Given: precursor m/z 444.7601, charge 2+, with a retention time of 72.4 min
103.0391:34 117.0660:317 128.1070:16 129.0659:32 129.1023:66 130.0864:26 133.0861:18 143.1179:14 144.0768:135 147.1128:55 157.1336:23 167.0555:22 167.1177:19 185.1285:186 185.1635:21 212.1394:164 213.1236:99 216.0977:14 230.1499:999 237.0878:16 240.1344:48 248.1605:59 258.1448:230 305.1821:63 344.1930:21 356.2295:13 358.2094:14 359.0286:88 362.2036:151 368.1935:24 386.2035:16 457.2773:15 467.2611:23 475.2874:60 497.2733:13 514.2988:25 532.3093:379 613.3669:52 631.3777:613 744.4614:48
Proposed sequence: (+57.02)-SLVGLGGTK
ID confidence: very likely, 85%
Alternative assignments: none found
Chemical formula: C38H69N11O13
Error: -2.2 ppm
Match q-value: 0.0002
From protein: Keratin, type II cytoskeletal 2 epidermal (KRT2, P35908)
Measured neutral mass: 887.506 Da
Residues whose order the peaks leave open: none
Annotated peaks: 230.1499 a2 | 631.3777 y7 | 532.3093 y6 | 117.0660 a1 | 258.1448 b2 | 362.2036 y4 | 129.1023 y1-H2O | 305.1821 y3 | 475.2874 y5 | 248.1605 y2 | 147.1128 y1 | 613.3669 y7-H2O | 240.1344 b2-H2O | 744.4614 y8 | 130.0864 y1-NH3 | 514.2988 y6-H2O | 344.1930 y4-H2O | 457.2773 y5-H2O | 216.0977 GGT internal

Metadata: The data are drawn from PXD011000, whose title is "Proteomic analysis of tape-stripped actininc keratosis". The sample was obtained from Homo sapiens. Sample details: material: skin stratum corneum (tape strip); clinical group: actinic keratosis lesion. The peptides come from proteins digested with trypsin. The mass spectrometer used was Q Exactive, with HCD as the fragmentation method.